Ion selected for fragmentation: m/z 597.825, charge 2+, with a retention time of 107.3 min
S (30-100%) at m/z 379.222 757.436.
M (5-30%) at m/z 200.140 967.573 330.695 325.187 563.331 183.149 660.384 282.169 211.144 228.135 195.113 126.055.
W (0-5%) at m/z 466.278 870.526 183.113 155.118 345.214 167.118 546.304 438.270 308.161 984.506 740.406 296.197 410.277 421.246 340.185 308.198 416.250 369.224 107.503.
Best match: PLELYYAPTK - possible
Precursor neutral mass: 1193.635 Da
Peak assignments: [(345.214, "y3"), (416.250, "y4"), (984.506, "y8"), (211.144, "b2"), (340.185, "b3"), (183.149, "a2")]

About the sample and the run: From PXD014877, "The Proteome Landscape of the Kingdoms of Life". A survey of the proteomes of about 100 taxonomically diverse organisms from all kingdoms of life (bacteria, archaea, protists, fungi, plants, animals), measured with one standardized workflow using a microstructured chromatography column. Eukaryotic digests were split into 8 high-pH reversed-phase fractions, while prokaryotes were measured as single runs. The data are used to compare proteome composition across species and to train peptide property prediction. The sample: organism: Gallus gallus; fraction: high-pH fraction 7. The peptides result from digestion with trypsin. The mass spectrometer used was Q Exactive, with HCD as the fragmentation method.